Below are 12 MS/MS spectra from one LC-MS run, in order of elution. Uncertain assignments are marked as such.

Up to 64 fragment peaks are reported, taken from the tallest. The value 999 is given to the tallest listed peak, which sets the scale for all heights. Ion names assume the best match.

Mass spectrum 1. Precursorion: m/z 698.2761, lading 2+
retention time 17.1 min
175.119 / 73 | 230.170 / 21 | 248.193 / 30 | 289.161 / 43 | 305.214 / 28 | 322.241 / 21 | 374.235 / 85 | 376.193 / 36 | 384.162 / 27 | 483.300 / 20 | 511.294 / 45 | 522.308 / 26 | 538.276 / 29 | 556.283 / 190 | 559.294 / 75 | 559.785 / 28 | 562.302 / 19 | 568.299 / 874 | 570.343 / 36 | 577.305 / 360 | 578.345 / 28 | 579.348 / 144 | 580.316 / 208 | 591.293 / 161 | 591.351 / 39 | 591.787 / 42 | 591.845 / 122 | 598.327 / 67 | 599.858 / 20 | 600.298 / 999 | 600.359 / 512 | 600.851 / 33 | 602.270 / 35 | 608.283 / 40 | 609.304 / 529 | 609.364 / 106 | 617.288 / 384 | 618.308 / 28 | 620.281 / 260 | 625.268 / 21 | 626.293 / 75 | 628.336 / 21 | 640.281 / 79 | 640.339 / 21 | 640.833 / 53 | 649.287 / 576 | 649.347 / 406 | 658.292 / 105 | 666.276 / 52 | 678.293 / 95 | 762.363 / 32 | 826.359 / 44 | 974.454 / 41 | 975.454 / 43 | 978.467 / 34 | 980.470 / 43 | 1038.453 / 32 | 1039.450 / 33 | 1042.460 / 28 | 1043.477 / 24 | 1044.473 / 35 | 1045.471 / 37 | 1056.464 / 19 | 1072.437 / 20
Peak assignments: {"y_1": 175.119, "y_2": 289.161, "tag ion": 305.214, "y_3": 376.193, "b_2-98": 511.294, "y_5-64": 556.283, "y_5-18": 602.270, "y_5": 620.281, "p-98(2+)": 649.287, "p-64(2+)": 666.276, "b_3-98": 678.293, "y_7-98": 826.359}
ID: [TMTpro]-S[Phospho]HS[Phospho]PM[Oxidation]SNR
Probability correct: 0.99
Precursor neutral mass: 1394.538 Da

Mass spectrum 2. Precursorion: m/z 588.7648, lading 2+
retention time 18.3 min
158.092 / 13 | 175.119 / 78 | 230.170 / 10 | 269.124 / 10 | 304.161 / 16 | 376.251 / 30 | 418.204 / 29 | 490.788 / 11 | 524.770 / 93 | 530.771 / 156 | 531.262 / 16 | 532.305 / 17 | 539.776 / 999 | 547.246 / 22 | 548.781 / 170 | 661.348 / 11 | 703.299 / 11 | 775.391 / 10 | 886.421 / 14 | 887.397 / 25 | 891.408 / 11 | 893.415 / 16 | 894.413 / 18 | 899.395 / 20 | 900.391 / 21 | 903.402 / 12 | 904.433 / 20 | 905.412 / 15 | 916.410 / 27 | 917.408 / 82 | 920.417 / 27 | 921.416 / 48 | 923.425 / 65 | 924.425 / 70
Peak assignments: {"y_1-17": 158.092, "y_1": 175.119, "y_2": 304.161, "b_1": 376.251, "y_3": 418.204, "b_3-98": 532.305, "p-98(2+)": 539.776, "y_4": 547.246, "b_4-98": 661.348, "y_6-98": 703.299, "b_5-98": 775.391, "b_6-98": 904.433}
ID: [TMTpro]-ASS[Phospho]ENER
Probability correct: 0.55
Other contenders: [TMTpro]-AS[Phospho]SENER [0.40]
Precursor neutral mass: 1175.515 Da

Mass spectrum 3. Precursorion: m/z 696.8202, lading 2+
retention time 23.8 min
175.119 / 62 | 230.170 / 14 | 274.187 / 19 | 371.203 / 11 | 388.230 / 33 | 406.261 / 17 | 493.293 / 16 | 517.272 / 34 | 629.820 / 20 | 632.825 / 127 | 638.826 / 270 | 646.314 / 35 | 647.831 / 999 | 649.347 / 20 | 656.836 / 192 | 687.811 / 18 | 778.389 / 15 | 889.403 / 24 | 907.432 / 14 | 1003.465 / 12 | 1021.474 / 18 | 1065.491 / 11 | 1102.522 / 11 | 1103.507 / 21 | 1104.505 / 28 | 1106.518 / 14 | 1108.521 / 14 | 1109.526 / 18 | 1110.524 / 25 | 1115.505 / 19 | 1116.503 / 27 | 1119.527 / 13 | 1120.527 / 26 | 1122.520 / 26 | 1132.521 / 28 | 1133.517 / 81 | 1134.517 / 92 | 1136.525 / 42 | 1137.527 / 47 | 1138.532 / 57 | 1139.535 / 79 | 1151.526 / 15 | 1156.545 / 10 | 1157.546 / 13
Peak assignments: {"y_1": 175.119, "y_2": 274.187, "y_3-17": 371.203, "y_3": 388.230, "b_1": 406.261, "b_2": 493.293, "y_4": 517.272, "y_5": 646.314, "p-98(2+)": 647.831, "b_4-98": 649.347, "p-18(2+)": 687.811, "b_5-98": 778.389, "y_8-98": 889.403, "b_6-98": 907.432, "b_7-98": 1021.474}
ID: [TMTpro]-TSS[Phospho]SEENVR
Probability correct: 0.50
Other contenders: [TMTpro]-TSSS[Phospho]EENVR [0.45]
Precursor neutral mass: 1391.626 Da

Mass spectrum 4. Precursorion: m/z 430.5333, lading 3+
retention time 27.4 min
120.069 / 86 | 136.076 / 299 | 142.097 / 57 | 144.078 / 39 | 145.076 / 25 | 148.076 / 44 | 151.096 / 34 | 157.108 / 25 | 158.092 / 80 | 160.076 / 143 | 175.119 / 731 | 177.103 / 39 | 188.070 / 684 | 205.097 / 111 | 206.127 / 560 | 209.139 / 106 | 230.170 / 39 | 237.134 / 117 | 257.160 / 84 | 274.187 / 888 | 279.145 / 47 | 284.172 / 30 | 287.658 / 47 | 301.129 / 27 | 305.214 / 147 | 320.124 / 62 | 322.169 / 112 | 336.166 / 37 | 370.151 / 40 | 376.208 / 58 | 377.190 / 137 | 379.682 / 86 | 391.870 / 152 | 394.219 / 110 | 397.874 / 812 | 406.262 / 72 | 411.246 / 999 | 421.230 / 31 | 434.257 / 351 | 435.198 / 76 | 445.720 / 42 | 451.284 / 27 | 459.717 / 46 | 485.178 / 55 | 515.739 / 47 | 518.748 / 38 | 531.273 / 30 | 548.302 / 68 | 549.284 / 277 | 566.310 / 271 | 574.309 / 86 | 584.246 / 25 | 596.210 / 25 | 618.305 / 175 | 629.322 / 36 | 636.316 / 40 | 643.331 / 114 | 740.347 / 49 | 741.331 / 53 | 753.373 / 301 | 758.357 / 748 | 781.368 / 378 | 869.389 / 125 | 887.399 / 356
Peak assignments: {"imm(Y)": 136.076, "y_1-18": 157.108, "y_1-17": 158.092, "y_1": 175.119, "y_3(2+)": 206.127, "HV-28 internal": 209.139, "HV internal": 237.134, "y_2-17": 257.160, "y_2": 274.187, "y_4-17(2+)": 279.145, "y_4(2+)": 287.658, "YH internal": 301.129, "tag ion": 305.214, "y_5-98(2+)": 322.169, "y_6-98(2+)": 379.682, "y_3-17": 394.219, "p-98(3+)": 397.874, "a_1": 406.262, "y_3": 411.246, "b_1": 434.257, "b_5-98(2+)": 459.717, "b_2-18": 531.273, "b_2": 549.284, "y_4": 574.309, "b_3-98": 618.305, "y_5-98": 643.331, "y_6-98": 758.357, "b_4-98": 781.368}
ID: [TMTpro]-EDS[Phospho]YHVR
Probability correct: 0.99
Precursor neutral mass: 1288.578 Da

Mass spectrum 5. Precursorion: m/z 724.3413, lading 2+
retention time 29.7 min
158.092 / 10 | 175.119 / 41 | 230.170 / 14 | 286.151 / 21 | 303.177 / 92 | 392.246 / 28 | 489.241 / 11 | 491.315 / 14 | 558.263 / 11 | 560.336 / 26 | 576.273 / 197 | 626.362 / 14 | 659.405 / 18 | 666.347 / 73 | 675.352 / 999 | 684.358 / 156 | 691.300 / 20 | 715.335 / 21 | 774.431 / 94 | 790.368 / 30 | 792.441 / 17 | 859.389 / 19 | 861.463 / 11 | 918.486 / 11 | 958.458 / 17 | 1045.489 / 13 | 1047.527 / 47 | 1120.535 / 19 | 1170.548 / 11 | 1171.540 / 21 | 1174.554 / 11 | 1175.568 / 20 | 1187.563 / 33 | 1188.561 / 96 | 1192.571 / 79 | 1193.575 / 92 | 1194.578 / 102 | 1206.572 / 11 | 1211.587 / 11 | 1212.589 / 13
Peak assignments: {"y_1-17": 158.092, "y_1": 175.119, "y_2-17": 286.151, "y_2": 303.177, "b_1": 392.246, "y_4": 489.241, "b_2": 491.315, "y_5-18": 558.263, "b_3-98": 560.336, "y_5": 576.273, "b_4-98": 659.405, "p-98(2+)": 675.352, "y_6": 691.300, "p-18(2+)": 715.335, "b_5-98": 774.431, "y_7": 790.368, "y_8-98": 859.389, "b_6-98": 861.463, "b_7-98": 918.486, "y_9-98": 958.458, "b_8-98": 1047.527}
ID: [TMTpro]-SVS[Phospho]VDSGEQR
Probability correct: 0.99
Precursor neutral mass: 1446.668 Da

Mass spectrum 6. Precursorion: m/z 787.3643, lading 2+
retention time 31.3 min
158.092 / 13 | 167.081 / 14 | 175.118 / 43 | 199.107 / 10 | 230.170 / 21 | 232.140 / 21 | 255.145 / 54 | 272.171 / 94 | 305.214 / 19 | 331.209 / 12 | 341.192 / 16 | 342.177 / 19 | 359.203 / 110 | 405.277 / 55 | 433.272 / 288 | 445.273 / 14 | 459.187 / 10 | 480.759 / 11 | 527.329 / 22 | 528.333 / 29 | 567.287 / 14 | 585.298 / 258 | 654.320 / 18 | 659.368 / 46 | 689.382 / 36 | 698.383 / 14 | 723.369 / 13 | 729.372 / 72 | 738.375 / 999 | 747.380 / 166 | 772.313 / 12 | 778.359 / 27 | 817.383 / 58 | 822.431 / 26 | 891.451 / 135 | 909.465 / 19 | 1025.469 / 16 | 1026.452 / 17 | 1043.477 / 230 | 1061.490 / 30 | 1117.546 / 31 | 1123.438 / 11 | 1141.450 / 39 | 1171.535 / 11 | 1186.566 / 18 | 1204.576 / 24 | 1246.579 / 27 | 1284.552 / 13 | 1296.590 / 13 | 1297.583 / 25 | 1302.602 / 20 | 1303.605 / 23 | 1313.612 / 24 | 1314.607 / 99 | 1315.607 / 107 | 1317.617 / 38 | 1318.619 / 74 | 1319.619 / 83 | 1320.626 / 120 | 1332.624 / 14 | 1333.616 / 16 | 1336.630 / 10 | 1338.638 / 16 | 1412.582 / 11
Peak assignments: {"y_1-17": 158.092, "y_1": 175.118, "y_2-17": 255.145, "y_2": 272.171, "tag ion": 305.214, "y_3-18": 341.192, "y_3-17": 342.177, "y_3": 359.203, "a_1": 405.277, "b_1": 433.272, "y_5-18": 567.287, "y_5": 585.298, "y_6-98": 654.320, "b_3": 659.368, "p-98(2+)": 738.375, "p-18(2+)": 778.359, "y_7-98": 817.383, "b_4": 822.431, "b_5-98": 891.451, "y_9-98": 1043.477, "b_7-98": 1117.546, "y_9-18": 1123.438, "y_9": 1141.450, "b_8-98": 1204.576, "b_8-18": 1284.552}
ID: [TMTpro]-QPEYS[Phospho]PESPR
Probability correct: 0.99
Precursor neutral mass: 1572.714 Da

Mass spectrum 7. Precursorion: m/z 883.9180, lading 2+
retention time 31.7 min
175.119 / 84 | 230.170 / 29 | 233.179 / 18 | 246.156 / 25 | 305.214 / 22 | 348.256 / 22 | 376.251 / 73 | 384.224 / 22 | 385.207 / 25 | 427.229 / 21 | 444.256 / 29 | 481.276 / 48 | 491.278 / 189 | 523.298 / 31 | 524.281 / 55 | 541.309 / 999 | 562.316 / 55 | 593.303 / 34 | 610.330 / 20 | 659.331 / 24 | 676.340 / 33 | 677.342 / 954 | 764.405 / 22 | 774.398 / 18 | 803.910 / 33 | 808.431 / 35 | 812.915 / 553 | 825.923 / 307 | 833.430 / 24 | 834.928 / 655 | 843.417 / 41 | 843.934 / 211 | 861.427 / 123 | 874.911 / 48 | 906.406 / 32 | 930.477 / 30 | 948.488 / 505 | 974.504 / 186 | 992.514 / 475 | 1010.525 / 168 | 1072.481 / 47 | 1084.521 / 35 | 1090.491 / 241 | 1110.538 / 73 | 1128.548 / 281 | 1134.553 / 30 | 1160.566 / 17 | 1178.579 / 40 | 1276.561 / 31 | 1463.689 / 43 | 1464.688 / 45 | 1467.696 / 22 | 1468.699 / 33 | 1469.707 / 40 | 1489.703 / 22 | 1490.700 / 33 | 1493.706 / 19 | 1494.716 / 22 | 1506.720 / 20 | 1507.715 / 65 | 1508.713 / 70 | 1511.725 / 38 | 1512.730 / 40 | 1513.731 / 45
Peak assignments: {"y_1": 175.119, "y_2": 246.156, "tag ion": 305.214, "a_1": 348.256, "b_1": 376.251, "y_4-17": 427.229, "y_4": 444.256, "b_2": 491.278, "y_5-18": 523.298, "y_5-17": 524.281, "y_5": 541.309, "b_3": 562.316, "y_6-98": 610.330, "b_4-18": 659.331, "b_4": 677.342, "b_5": 774.398, "y_8-98": 808.431, "a_6": 833.430, "p-98(2+)": 834.928, "b_6-18": 843.417, "b_6": 861.427, "p-18(2+)": 874.911, "y_8": 906.406, "y_10-98": 992.514, "y_10-18": 1072.481, "y_10": 1090.491, "b_9-98": 1128.548, "y_12-98": 1178.579, "y_12": 1276.561}
ID: [TMTpro]-ADADPSPTS[Phospho]PPTAR
Probability correct: 0.95
Precursor neutral mass: 1765.821 Da

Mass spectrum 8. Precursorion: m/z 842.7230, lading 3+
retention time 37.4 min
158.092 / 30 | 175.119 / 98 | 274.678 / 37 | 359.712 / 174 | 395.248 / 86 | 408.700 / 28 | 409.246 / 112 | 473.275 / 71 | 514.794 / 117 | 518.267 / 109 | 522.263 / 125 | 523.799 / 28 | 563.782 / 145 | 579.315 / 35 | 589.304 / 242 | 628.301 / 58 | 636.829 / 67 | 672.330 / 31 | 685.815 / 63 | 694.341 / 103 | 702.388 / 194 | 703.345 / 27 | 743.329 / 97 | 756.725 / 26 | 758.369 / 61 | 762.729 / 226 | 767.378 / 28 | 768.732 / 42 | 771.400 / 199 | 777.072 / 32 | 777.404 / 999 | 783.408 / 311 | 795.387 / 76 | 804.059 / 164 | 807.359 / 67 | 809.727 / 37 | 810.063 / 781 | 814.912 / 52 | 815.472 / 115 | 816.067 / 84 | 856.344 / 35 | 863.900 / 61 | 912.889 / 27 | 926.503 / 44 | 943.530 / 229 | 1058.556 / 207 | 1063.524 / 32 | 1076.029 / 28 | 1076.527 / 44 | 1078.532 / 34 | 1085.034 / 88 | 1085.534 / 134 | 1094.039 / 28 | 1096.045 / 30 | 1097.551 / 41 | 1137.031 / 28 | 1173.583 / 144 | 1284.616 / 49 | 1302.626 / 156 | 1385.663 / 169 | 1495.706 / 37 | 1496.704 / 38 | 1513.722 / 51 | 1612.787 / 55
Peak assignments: {"y_1-17": 158.092, "y_1": 175.119, "b_2(2+)": 274.678, "b_4-98(2+)": 359.712, "b_4(2+)": 408.700, "b_5-98(2+)": 409.246, "b_6-98(2+)": 473.275, "y_5": 518.267, "b_6(2+)": 522.263, "b_7-98(2+)": 563.782, "y_6": 589.304, "b_8-98(2+)": 628.301, "b_9-98(2+)": 685.815, "y_7": 702.388, "b_10-98(2+)": 743.329, "b_11-98(2+)": 807.359, "p-98(3+)": 810.063, "y_8": 815.472, "b_11(2+)": 856.344, "b_12-98(2+)": 863.900, "b_12(2+)": 912.889, "y_9-17": 926.503, "y_9": 943.530, "y_10": 1058.556, "y_11": 1173.583, "y_12-18": 1284.616, "y_12": 1302.626, "y_13-98": 1385.663, "y_14-98": 1513.722, "y_15-98": 1612.787}
ID: [TMTpro]-SRTS[Phospho]VQT[Phospho]EDDQLIAGQSAR
Probability correct: 0.75
Other contenders: [TMTpro]-SRT[Phospho]SVQT[Phospho]EDDQLIAGQSAR [0.15]; [TMTpro]-S[Phospho]RTSVQT[Phospho]EDDQLIAGQSAR [0.05]
Precursor neutral mass: 2525.147 Da

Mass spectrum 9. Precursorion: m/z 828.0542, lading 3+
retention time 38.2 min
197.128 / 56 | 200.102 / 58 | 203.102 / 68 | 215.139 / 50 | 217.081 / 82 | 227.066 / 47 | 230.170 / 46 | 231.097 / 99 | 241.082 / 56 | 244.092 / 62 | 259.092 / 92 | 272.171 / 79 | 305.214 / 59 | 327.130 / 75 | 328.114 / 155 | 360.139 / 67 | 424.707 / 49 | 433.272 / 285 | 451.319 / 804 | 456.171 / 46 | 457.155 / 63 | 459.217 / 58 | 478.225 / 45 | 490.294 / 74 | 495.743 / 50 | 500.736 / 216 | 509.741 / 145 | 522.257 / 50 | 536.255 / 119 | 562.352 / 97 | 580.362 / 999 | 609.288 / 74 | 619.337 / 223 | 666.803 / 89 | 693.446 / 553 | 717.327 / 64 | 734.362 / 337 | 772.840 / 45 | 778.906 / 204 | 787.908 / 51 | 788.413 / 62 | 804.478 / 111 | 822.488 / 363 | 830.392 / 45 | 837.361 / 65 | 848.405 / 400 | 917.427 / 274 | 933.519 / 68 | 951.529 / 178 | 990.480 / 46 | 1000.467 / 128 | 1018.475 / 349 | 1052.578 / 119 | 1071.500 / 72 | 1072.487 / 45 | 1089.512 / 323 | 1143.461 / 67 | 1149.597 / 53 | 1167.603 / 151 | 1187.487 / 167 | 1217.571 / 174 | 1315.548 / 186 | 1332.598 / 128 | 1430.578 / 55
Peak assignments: {"AQ internal": 200.102, "TE-28 internal": 203.102, "DT internal": 217.081, "TE internal": 231.097, "EE-18 internal": 241.082, "QD internal": 244.092, "EE internal": 259.092, "tag ion": 305.214, "TEE internal": 360.139, "b_1": 433.272, "y_1": 451.319, "b_2": 490.294, "y_2-18": 562.352, "y_2": 580.362, "b_3": 619.337, "y_3": 693.446, "b_4": 734.362, "y_4-18": 804.478, "y_4": 822.488, "b_5-18": 830.392, "b_5": 848.405, "b_6-98": 917.427, "y_5-18": 933.519, "y_5": 951.529, "b_7-98": 1018.475, "y_6": 1052.578, "b_8-98": 1089.512, "y_7-18": 1149.597, "y_7": 1167.603, "b_8": 1187.487, "b_9-98": 1217.571, "b_9": 1315.548, "b_10-98": 1332.598, "b_10": 1430.578}
ID: [TMTpro]-QGEDNS[Phospho]TAQDTEELEK[TMTpro]
Probability correct: 0.95
Precursor neutral mass: 2481.141 Da

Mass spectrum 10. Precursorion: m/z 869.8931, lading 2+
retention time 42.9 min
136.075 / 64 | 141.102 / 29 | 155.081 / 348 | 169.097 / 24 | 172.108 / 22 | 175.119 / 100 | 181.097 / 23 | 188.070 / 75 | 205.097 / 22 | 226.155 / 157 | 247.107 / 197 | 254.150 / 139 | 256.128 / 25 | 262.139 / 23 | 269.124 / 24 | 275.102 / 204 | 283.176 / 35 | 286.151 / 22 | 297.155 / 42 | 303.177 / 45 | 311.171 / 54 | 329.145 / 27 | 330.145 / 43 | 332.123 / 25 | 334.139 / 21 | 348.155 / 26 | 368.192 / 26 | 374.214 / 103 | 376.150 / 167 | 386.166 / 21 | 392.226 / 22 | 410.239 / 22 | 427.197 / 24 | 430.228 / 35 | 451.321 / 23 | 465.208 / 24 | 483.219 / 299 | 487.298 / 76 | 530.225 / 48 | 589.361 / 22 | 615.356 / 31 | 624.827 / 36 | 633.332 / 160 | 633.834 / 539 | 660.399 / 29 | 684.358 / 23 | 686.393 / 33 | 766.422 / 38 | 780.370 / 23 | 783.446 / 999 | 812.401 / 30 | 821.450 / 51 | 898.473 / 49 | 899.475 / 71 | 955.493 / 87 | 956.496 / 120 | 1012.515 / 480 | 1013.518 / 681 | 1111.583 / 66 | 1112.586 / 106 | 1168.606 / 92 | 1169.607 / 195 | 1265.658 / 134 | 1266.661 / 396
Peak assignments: {"imm(Y)": 136.075, "PA-28 internal": 141.102, "PG internal": 155.081, "PA internal": 169.097, "y_1": 175.119, "PGV internal": 254.150, "b_2-18": 275.102, "y_2-17": 286.151, "PAQ internal": 297.155, "y_2": 303.177, "PGVG internal": 311.171, "VGGD internal": 329.145, "PGVGG internal": 368.192, "y_3": 374.214, "b_3-98": 376.150, "PAQL internal": 410.239, "PGVGGD internal": 483.219, "y_4": 487.298, "b_5-98": 530.225, "y_5": 615.356, "y_13(2+)": 633.332, "y_6": 686.393, "y_7-17": 766.422, "y_7": 783.446, "y_8": 898.473, "y_9": 955.493, "y_10": 1012.515, "y_11": 1111.583, "y_12": 1168.606, "y_13": 1265.658}
ID: [Acetyl]-SYT[Phospho]PGVGGDPAQLAQR
Probability correct: 0.65
Other contenders: [Acetyl]-S[Phospho]YTPGVGGDPAQLAQR [0.30]
Precursor neutral mass: 1737.772 Da

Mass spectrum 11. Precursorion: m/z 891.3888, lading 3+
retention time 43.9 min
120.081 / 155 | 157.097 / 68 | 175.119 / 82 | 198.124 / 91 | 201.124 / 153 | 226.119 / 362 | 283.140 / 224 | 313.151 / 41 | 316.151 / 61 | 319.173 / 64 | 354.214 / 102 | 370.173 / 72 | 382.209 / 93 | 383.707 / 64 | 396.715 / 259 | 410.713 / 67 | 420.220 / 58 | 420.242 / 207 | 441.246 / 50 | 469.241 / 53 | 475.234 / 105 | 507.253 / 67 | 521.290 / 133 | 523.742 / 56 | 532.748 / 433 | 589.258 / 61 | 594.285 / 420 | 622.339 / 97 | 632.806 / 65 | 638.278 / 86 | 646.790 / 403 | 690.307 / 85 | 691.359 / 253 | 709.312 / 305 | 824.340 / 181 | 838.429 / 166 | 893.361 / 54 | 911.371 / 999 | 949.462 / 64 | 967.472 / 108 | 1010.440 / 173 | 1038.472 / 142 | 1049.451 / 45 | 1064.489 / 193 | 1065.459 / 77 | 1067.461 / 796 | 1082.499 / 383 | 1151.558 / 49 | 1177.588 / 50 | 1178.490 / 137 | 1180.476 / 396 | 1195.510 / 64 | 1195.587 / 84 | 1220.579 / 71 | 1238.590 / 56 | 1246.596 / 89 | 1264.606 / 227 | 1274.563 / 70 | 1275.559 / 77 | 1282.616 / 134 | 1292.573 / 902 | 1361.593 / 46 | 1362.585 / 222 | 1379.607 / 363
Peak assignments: {"imm(F)": 120.081, "GV internal": 157.097, "y_1": 175.119, "PQ-28 internal": 198.124, "IS internal": 201.124, "PQ internal": 226.119, "PQG internal": 283.140, "SPQ internal": 313.151, "DIS internal": 316.151, "y_3": 319.173, "SPQG internal": 370.173, "PQGV internal": 382.209, "y_4": 420.220, "b_1": 420.242, "PQGVS internal": 469.241, "y_5": 507.253, "b_2": 521.290, "y_12-18(2+)": 589.258, "y_6": 594.285, "b_3": 622.339, "y_13-17(2+)": 638.278, "y_13(2+)": 646.790, "y_14(2+)": 690.307, "b_4-98": 691.359, "y_7": 709.312, "y_8": 824.340, "b_5-98": 838.429, "y_9-18": 893.361, "y_9": 911.371, "b_6-98": 967.472, "y_10": 1010.440, "y_11-18": 1049.451, "y_11": 1067.461, "b_7-98": 1082.499, "y_12-17": 1178.490, "b_7": 1180.476, "y_12": 1195.510, "b_8-98": 1195.587, "y_13-18": 1274.563, "b_8-18": 1275.559, "b_9-98": 1282.616, "y_13": 1292.573, "y_14-18": 1361.593, "b_9-18": 1362.585, "y_14": 1379.607}
ID: [TMTpro]-DTTS[Phospho]FEDISPQGVSDDSSTGSR
Probability correct: 0.95
Precursor neutral mass: 2671.145 Da

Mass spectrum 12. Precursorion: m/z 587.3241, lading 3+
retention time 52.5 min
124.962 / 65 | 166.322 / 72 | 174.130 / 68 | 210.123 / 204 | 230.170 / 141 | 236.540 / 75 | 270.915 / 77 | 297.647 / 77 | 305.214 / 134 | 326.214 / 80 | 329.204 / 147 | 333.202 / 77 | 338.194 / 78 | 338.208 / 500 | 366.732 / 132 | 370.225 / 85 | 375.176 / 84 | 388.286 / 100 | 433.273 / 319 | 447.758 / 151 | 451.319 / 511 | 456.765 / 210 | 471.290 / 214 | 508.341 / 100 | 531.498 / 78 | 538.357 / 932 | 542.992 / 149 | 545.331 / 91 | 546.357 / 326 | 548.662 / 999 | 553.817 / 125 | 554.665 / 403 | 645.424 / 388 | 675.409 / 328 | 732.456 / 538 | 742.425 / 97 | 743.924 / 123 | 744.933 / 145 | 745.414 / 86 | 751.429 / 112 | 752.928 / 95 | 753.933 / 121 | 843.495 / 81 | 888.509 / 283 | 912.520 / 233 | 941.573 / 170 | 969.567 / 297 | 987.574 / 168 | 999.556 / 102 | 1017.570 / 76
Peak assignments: {"tag ion": 305.214, "y_3-18(2+)": 329.204, "y_3(2+)": 338.208, "b_1": 433.273, "y_1": 451.319, "y_2": 538.357, "b_2": 546.357, "p-98(3+)": 554.665, "b_3": 645.424, "y_3": 675.409, "b_4": 732.456, "y_5-98": 843.495, "b_6-98": 888.509, "b_7-98": 987.574, "y_7-98": 1017.570}
ID: [TMTpro]-QLVSSS[Phospho]VHSK[TMTpro]
Probability correct: 0.75
Other contenders: [TMTpro]-QLVSS[Phospho]SVHSK[TMTpro] [0.20]
Precursor neutral mass: 1758.950 Da

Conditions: Source species: Homo sapiens. Conditions of this sample: run type: fraction series; extract: Fe-NTA phosphopeptide enrichment; fraction: 17. Digestion protease: trypsin. MS2 spectra: HCD, acquired on Orbitrap Ascend.